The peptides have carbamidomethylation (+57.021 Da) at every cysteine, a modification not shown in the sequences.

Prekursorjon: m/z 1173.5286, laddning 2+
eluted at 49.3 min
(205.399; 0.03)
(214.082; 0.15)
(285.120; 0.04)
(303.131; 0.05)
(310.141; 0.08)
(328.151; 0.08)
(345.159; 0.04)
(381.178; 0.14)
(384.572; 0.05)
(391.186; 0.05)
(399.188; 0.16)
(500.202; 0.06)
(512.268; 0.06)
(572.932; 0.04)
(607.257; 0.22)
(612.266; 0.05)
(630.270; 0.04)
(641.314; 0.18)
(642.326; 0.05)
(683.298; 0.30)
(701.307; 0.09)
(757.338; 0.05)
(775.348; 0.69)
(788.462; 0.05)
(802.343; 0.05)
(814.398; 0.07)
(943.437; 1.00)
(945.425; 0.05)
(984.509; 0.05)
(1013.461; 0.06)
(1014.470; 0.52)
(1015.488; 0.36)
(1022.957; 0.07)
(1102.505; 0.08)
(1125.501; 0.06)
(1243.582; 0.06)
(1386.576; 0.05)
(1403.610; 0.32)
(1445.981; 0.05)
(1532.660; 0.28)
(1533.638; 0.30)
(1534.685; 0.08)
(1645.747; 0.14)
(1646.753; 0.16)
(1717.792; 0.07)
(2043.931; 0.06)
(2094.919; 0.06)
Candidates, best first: {"[+43.0058]-STAPETAIECTQAPAPASEDEK": 0.99}
Modifications: carbamylation on the N-terminus
Calculated mass: 2345.0329 Da
Cleavages seen: 11 of 21
Protein: Chromodomain-helicase-DNA-binding protein 4 (CHD4, Q14839)
Residues: 1585-1606
Precursor neutral mass: 2345.043 Da
Order not shown by the fragments: S1-A3, P4-T6, T11-Q12, P14-A15, P16-A17, S18-E19, D20-K22
Assignments: 214.082: b2-H2O, 285.120: b3-H2O, 303.131: b3, 310.141: internal PET-H2O, 328.151: internal PET, 391.186: y3, 399.188: internal TAPE, 500.202: internal PASED, 607.257: y5, 612.266: b6-H2O, 630.270: b6, 641.314: internal PETAIE, 683.298: b7-H2O, 701.307: b7, 757.338: y7-H2O, 775.348: y7, 814.398: b8, 943.437: b9, 1013.461: y19-H2O++, 1014.470: y10, 1125.501: y11-NH3, 1243.582: y12, 1386.576: b13-NH3, 1403.610: b13, 1532.660: y14, 1645.747: y15, 1646.753: y15 M+1, 2043.931: y19

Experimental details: The sample was prepared from Homo sapiens. Experimental condition: strain: U2OS; treatment: hydroxyurea; time: 24 h; extract: His10-SUMO-2 conjugate purification (denaturing). Proteins were digested with trypsin. Note that fragmentation was by HCD.